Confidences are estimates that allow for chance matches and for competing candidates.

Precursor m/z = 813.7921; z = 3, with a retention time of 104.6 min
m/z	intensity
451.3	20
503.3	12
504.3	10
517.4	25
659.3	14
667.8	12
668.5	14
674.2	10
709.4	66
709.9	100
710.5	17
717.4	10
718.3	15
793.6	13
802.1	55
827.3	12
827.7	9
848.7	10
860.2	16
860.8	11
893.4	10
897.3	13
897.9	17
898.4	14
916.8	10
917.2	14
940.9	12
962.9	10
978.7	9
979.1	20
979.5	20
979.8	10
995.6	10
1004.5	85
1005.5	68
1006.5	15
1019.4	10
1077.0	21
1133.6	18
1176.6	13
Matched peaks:
- 1004.5: y9
- 517.4: b2
- 1077.0: b17^2+
- 451.3: y3
- 1133.6: b18^2+
- 718.3: y13^2+ or b10^2+
- 667.8: b9^2+
- 503.3: y9^2+ or b6^2+
Likeliest peptide: [TMTpro]-LVPPFFIDTTPVTNAAYLR
Estimated probability: 60%
Could also be: anything else [40%]
Precursor neutral mass: 2438.354 Da

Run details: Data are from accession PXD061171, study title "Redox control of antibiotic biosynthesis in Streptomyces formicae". Sample source (organism): Streptomyces formicae. Proteins were digested with trypsin. Acquired on Orbitrap Eclipse with CID. Fragment masses are of low resolution, good to about 0.5 m/z.